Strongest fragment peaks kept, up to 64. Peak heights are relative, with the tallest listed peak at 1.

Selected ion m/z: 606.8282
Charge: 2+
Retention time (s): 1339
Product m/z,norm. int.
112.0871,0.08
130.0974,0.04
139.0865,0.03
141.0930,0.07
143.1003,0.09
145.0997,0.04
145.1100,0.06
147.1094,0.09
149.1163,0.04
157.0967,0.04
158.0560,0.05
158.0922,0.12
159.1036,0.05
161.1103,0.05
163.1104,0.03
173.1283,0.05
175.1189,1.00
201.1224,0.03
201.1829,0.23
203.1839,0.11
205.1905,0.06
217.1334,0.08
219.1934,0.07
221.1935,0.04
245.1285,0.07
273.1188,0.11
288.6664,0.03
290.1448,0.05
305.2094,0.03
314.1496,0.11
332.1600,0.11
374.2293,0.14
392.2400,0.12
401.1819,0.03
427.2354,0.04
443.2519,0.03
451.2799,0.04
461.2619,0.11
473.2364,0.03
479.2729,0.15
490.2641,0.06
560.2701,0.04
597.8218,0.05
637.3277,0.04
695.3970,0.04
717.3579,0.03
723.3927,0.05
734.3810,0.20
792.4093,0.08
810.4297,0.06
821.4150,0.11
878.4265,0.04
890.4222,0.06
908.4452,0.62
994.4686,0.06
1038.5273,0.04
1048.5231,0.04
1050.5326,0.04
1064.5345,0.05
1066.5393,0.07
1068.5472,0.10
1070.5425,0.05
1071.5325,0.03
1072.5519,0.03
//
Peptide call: [+304.2054]-SSPFSIDR
How sure: 99%
Mods: an iTRAQ 8-plex tag on the N-terminus
Mass error: -2.8 ppm
Backbone bonds with an ion: 7 of 7
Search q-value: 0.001
Species: Microcystis aeruginosa
Neutral mass: 1211.642 Da
Order taken from the database: none
Peaks accounted for: 175.1189: y1 | 734.3810: y6 | 479.2729: b2 | 158.0922: y1-NH3 | 392.2400: b1 | 461.2619: b2-H2O | 314.1496: SPF-H2O internal | 273.1188: y2-NH3 | 821.4150: y7 | 332.1600: SPF internal | 112.0871: imm(R-NH3) | 217.1334: PF-CO internal | 792.4093: b5-H2O | 245.1285: PF internal | 810.4297: b5 | 490.2641: y4 | 723.3927: b4 | 597.8218: parent-H2O^2 | 173.1283: SI-CO internal | 290.1448: y2 | 695.3970: a4 | 451.2799: a2 | 560.2701: PFSID internal | 1038.5273: b7 | 637.3277: y5 | 717.3579: y6-NH3 | 305.2094: whole tag | 201.1224: SI internal | 473.2364: y4-NH3

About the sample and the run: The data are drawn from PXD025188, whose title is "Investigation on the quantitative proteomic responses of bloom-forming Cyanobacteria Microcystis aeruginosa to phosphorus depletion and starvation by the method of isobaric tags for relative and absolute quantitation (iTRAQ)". Species: Microcystis aeruginosa. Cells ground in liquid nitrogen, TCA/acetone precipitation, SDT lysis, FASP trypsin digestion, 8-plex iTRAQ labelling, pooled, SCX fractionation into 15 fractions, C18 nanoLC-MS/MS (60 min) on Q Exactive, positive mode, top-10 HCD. The sample: strain: FACHB-905; material: cells; medium: BG-11 with varied phosphorus; time: 7 days; mixed conditions: phosphorus 5.4 mg/L (2 replicates), 0.054 mg/L (3 replicates), 0 mg/L (3 replicates); fraction: SCX fraction 6. Digestion protease: trypsin. The peptide ions were fragmented by HCD; the mass spectrometer was Q Exactive HF.